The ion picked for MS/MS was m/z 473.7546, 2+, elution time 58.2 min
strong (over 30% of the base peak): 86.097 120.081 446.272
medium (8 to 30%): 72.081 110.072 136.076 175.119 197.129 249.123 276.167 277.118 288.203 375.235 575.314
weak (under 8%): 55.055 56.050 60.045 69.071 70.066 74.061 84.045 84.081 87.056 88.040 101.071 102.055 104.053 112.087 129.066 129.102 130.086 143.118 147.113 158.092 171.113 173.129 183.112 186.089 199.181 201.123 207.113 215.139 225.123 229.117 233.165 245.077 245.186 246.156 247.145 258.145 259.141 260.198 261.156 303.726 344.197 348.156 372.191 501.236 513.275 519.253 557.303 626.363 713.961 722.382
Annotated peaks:
  175.119 y1
  276.167 y2
  375.235 y3
  446.272 y4
  575.314 y5
  722.382 y6
  225.123 b2
  372.191 b3
  501.236 b4
  158.092 y1-NH3
  259.141 y2-NH3
  557.303 y5-H2O
  207.113 b2-H2O
  84.045 a1
  197.129 a2
  344.197 a3
  143.118 internal AV-CO
  171.113 internal AV
  173.129 internal VT-CO
  183.112 internal VT-H2O
  201.123 internal VT
  249.123 internal FE-CO
  277.118 internal FE
  348.156 internal FEA
  72.081 imm. V
  74.061 imm. T
  86.097 imm. L/I
  101.071 imm. Q
  102.055 imm. E
  112.087 imm. R-NH3
  120.081 imm. F
Call: (pyro)-QIFEAVTR
Conf.: firm, 99%
PTMs: cyclisation to pyroglutamate on the N-terminus | Chemical formula: C43H67N11O13 | Error: +2.8 ppm | Bond coverage: 6 of 7 | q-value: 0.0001 | Precursor neutral mass: 945.495 Da | Stretches of unproven order: Q1-I2

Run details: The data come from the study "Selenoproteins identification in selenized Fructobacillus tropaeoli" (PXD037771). Species of origin: Fructobacillus tropaeoli. Conditions of this sample: strain: CRL 2034; material: cell-free extract; medium: MRSf; time: 24 h growth; extract: size-exclusion chromatography selenium peak fraction, trypsin digest. Cleaved with trypsin. The spectra come from Q Exactive HF, and fragmentation was by HCD.